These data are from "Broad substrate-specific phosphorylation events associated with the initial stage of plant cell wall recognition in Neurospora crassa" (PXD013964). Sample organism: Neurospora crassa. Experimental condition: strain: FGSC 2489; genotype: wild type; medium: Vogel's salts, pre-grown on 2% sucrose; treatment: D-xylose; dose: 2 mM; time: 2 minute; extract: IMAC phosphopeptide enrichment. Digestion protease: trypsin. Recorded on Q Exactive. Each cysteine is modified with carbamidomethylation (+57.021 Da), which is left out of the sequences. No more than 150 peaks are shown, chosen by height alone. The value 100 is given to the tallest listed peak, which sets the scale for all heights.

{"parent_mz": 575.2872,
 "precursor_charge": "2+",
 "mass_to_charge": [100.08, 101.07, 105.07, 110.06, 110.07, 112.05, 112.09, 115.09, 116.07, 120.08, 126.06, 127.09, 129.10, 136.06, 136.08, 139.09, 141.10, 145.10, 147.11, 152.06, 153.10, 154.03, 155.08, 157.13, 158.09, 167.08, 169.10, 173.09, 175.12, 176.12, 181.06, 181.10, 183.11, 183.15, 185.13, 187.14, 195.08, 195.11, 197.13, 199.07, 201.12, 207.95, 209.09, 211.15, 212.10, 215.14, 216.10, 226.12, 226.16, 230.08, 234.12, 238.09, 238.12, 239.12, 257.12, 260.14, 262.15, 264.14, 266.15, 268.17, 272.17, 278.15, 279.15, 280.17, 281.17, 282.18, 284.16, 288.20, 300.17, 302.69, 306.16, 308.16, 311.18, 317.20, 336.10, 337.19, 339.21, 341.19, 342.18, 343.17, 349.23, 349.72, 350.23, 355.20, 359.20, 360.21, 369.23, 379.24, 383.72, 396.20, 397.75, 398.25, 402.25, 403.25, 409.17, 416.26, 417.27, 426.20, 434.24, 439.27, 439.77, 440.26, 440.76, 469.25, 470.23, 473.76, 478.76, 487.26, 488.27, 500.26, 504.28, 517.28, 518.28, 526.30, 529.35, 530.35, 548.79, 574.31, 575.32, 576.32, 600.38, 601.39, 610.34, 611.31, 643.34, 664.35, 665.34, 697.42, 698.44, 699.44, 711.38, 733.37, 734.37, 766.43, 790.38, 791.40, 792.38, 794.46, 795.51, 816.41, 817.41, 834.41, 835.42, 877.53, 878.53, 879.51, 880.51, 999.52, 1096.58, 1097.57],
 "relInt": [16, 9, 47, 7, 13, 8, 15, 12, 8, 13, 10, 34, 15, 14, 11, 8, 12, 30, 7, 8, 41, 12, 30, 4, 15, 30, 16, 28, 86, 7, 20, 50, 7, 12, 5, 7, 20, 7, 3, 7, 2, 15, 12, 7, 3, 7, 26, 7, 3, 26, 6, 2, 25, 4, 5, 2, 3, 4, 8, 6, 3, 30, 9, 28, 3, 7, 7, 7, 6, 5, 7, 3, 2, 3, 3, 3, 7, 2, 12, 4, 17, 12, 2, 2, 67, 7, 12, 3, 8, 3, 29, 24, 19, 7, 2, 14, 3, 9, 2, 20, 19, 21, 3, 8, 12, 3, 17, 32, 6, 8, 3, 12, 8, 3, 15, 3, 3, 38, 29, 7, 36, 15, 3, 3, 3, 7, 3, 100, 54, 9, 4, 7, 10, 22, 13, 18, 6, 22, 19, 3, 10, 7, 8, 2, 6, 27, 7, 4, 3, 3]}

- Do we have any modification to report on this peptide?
  Modified: yes (phosphorylation on S4).

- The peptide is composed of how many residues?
  Number of residues: 10.

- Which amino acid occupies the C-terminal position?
  R, that is, arginine.

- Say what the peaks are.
  175.12 (y1) | 359.20 (y3) | 487.26 (y4) | 145.10 (a2) | 155.08 (b2-H2O) | 173.09 (b2) | 879.51 (y8-H3PO4) | 766.43 (y7-H3PO4) | 440.26 (y8-H3PO4²⁺) | 158.09 (y1-NH3) | 112.09 (imm. R-NH3) | 342.18 (y3-NH3) | 470.23 (y4-NH3) | 101.07 (imm. Q) | 469.25 (y4-H2O) | 383.72 (y7-H3PO4²⁺) | 360.21 (y3 iso1) | 880.51 (y8-H3PO4 iso1) | 176.12 (y1 iso1) | 268.17 (b3-H2O) | 488.27 (y4 iso1) | 262.15 (y2) | 440.76 (y8-H3PO4²⁺ iso1) | 526.30 (precursor-H3PO4²⁺) | 341.19 (y3-H2O) | 355.20 (b4-H3PO4)

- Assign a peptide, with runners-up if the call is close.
  ATLS(ph)PLQPSR (confidence 99%)

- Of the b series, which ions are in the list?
  b2.

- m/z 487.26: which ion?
  The peak at m/z 487.26 is the ion y4, which here means the last 4 residues (QPSR), charge 1+.